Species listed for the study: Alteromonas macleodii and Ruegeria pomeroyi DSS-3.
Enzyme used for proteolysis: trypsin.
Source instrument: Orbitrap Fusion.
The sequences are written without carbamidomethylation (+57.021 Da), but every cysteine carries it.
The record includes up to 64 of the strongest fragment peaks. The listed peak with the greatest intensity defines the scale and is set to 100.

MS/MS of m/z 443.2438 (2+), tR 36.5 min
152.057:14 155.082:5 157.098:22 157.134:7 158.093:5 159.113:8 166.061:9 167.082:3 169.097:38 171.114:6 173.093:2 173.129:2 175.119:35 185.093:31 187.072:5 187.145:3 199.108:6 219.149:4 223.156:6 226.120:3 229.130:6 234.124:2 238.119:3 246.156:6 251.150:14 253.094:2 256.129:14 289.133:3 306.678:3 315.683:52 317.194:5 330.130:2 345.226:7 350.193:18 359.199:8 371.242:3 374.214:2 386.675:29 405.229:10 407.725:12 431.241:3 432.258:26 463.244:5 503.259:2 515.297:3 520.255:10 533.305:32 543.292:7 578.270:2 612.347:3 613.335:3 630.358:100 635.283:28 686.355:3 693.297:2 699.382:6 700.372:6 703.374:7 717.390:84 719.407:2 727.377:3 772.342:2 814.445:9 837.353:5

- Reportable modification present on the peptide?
  Nope.

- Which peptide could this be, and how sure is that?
  APSPTSVAR [0.99]

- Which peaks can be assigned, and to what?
  - 157.10: internal-PS-CO
- 158.09: y1-NH3
- 167.08: internal-PS-H2O
- 169.10: b2
- 171.11: internal-VA
- 175.12: y1
- 185.09: internal-PS
- 199.11: internal-PT
- 229.13: y2-NH3
- 238.12: b3-H2O
- 246.16: y2
- 256.13: b3
- 306.68: y6-H2O 2+
- 315.68: y6 2+
- 345.23: y3
- 350.19: y7-H2O 2+
- 359.20: y7 2+
- 407.73: y8 2+
- 432.26: y4
- 515.30: y5-H2O
- 533.31: y5
- 612.35: y6-H2O
- 613.34: y6-NH3
- 630.36: y6
- 699.38: y7-H2O
- 717.39: y7
- 814.45: y8
Probably co-isolated: VFATAGSDDKCR (3+), giving y3 463.24, y4 578.27, y5 693.30, y7 837.35